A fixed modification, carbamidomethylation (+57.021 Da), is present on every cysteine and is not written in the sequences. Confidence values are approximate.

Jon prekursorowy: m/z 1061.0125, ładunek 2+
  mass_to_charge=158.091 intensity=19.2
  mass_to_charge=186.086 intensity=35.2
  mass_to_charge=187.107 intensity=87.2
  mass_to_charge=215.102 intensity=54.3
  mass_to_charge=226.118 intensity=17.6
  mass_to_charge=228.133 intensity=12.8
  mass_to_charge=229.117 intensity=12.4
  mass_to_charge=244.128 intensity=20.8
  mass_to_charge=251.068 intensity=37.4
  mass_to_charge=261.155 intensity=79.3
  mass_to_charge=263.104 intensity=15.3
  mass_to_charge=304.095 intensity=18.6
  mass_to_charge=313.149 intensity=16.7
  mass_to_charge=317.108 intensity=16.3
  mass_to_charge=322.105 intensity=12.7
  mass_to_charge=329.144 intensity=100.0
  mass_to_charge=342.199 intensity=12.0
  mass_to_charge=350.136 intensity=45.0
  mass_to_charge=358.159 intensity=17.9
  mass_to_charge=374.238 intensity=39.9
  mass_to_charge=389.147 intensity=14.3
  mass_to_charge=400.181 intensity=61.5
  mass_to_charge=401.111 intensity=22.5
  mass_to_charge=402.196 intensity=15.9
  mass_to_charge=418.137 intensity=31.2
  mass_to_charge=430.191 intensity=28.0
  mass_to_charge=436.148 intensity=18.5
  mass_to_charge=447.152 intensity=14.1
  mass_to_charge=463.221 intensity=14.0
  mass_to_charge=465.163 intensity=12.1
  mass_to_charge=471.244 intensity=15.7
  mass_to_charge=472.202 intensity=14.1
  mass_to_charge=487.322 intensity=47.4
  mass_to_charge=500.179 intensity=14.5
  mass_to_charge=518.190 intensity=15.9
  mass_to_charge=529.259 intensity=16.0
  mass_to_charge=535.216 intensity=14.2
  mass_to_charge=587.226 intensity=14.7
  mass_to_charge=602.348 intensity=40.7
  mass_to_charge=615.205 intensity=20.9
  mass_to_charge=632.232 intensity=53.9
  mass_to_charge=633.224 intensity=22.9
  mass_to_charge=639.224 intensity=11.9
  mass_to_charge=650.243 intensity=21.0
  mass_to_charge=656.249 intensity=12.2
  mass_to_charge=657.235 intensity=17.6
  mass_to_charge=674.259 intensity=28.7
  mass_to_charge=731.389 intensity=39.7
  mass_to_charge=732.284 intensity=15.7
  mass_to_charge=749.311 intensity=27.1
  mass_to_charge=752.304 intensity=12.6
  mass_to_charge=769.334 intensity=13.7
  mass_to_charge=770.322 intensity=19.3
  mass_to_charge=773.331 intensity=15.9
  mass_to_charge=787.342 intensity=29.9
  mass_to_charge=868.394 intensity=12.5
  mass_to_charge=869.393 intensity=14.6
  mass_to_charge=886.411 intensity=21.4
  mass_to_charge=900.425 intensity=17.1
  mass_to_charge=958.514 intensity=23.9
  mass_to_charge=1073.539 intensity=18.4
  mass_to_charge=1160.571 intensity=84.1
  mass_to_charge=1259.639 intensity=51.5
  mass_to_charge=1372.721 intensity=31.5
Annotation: 261.155 y2 +NK | 374.238 y3 +L | 487.322 y4 +L | 602.348 y5 +D | 731.389 y6 +E | 958.514 y8 +NI | 1073.539 y9 +D | 1160.571 y10 +S | 1259.639 y11 +V | 1372.721 y12 +L | 215.102 b2 +DV | 329.144 b3 +N | 400.181 b4 +A | 650.243 b6 +SM(+31.99) | 749.311 b7 +V | 244.128 y2-NH3 | 632.232 b6-H2O | 732.284 b7-NH3 | 187.107 a2 | 158.091 NA-CO internal | 186.086 NA internal | 228.133 NI internal | 229.117 DL internal | 251.068 SM(+31.99) internal | 263.104 M(+31.99)V internal | 304.095 ASM(+31.99)-H2O internal | 317.108 SDN internal | 322.105 ASM(+31.99) internal | 342.199 DLL internal | 350.136 SM(+31.99)V internal | 358.159 IED internal | 430.191 SDNI internal | 436.148 NASM(+31.99) internal | 463.221 SM(+31.99)VL internal | 471.244 IEDL internal | 472.202 DNIE internal
Rank 1: DVNASM(+31.99)VLVSDNIEDLLNK (confidence 90%)
Modifications: dioxidation on M6; Bond coverage: 14 of 18; Taxon: Flavobacterium johnsoniae; Residues whose order the peaks leave open: D1-V2, S5-M6, N12-I13, N18-K19

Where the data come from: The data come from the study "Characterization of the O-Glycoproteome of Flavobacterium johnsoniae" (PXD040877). Species of origin: Flavobacterium johnsoniae UW101. Sample conditions: strain: UW101; material: soluble fraction; extract: SDS-PAGE gel bands, trypsin digest. The enzyme used for digestion was trypsin. The spectra were recorded on Orbitrap Fusion Lumos.